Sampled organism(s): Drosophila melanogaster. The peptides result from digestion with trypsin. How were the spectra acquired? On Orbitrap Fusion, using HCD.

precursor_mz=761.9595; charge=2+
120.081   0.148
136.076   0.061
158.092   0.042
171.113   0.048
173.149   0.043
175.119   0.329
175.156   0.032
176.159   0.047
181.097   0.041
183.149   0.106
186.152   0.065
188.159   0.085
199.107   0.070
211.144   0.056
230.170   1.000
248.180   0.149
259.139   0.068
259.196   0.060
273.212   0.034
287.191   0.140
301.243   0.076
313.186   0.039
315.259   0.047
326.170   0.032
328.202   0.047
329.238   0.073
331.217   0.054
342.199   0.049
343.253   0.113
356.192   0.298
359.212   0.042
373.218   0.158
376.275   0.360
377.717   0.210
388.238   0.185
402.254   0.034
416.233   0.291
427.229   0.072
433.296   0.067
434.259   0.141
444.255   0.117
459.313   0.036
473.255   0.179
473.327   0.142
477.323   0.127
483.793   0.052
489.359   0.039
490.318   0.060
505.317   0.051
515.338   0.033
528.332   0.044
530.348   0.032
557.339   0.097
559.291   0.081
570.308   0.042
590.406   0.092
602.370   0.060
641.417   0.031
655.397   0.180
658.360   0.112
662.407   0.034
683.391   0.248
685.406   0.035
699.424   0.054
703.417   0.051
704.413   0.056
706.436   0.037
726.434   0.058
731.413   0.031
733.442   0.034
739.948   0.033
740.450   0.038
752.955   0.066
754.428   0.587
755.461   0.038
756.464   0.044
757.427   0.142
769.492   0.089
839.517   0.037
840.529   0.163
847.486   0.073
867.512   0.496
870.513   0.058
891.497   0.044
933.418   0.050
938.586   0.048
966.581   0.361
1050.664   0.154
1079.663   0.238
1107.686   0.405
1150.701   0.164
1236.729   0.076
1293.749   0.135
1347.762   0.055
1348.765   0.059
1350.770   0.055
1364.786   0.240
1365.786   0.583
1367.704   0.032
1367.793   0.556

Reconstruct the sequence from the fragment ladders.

The uncharged mass of the precursor at m/z 761.9595 (2+) is 1521.904 Da.

y series (read from the C-terminus; start 19.018, water plus a proton):
y1 175.119: +156.101 = R
y3 373.218: +198.099 = a gap that fits P + T (order open)
y4 444.255: +71.037 = A
y5 557.339: +113.084 = L/I
y7 769.492: +212.153 = a gap that fits L/I + V (order open)
y8 840.529: +71.037 = A
y10 1050.664: +210.135 = a gap that fits L/I + P (order open)
y11 1107.686: +57.022 = G
y12 1236.729: +129.043 = E
Delta (MH+ - last y): 286.18 = G with the terminal +229.16

From a start of one proton (1.007), the b ions read from the N-terminal end:
b1 287.191: +286.184 = G with the terminal +229.16
b2 416.233: +129.042 = E
b3 473.255: +57.022 = G
b4 570.308: +97.053 = P
b5 683.391: +113.083 = L/I
b6 754.428: +71.037 = A
b7 867.512: +113.084 = L/I
b8 966.581: +99.069 = V
b9 1079.663: +113.082 = L/I
b10 1150.701: +71.038 = A
Spacing between the final b ion and MH+ minus water: 354.20 = a gap, not read here

What the steps support is [TMT6plex]-GEGPLALVLA[198.099 Da]R; they leave the rest open. Leu and Ile weigh the same, so both are written L.

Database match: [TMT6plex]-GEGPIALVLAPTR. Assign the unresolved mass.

198.099 = PT (calculated 198.100)
The whole peptide comes to 1521.908 Da, against 1521.904 measured.

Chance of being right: 99%
Peak labels: 158.09 y1-NH3 | 171.11 int(PT-CO) | 175.12 y1 | 181.10 int(PT-H2O) | 183.15 int(PI-CO) | 199.11 int(PT) | 211.14 int(PI) | 230.17 intact tag | 259.14 y2-NH3 | 259.20 a1 | 287.19 b1 | 356.19 y3-NH3 | 373.22 y3 | 388.24 a2 | 416.23 b2 | 427.23 y4-NH3 | 444.26 y4 | 473.26 b3 | 557.34 y5 | 570.31 b4 | 655.40 a5 | 683.39 b5 | 726.43 a6 | 752.96 prec-H2O++ | 754.43 b6 | 769.49 y7 | 839.52 a7 | 840.53 y8 | 867.51 b7 | 938.59 a8 | 966.58 b8 | 1050.66 y10 | 1079.66 b9 | 1107.69 y11 | 1150.70 b10 | 1236.73 y12